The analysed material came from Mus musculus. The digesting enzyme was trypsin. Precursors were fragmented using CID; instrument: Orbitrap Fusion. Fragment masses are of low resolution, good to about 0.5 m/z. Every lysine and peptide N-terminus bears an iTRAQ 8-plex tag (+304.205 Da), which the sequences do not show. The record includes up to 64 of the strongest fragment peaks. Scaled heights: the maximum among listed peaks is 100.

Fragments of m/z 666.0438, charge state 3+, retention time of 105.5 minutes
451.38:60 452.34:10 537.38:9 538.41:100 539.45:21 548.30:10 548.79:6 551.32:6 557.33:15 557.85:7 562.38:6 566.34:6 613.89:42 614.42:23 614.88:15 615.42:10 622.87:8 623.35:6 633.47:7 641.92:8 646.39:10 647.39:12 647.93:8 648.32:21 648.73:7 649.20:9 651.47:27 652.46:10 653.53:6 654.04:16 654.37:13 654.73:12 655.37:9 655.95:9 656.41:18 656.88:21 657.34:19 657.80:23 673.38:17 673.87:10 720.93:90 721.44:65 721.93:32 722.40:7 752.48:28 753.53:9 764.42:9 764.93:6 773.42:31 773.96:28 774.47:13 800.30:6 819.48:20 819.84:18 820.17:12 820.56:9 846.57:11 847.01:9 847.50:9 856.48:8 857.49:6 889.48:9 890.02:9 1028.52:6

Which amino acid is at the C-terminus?
It is lysine (K).

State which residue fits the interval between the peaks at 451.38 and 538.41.
The distance between the peaks is 87.03, which fits the residue mass of serine (S), 87.03.

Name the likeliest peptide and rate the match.
STYSLSSTLTLSK
Certainty: very likely

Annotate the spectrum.
* 451.38 = y(1)
* 538.41 = y(2)
* 651.47 = y(3)
* 752.48 = y(4)
* 656.41 = b(3)
* 856.48 = b(5)
* 566.34 = b(8)(2+)
* 622.87 = b(9)(2+)
* 673.38 = b(10)(2+)
* 773.42 = b(12)(2+)
* 633.47 = y(3)-H2O
* 613.89 = b(9)-H2O(2+)
* 720.93 = b(11)-H2O(2+)
* 452.34 = y(1)+i
* 539.45 = y(2)+i
* 652.46 = y(3)+i
* 753.53 = y(4)+i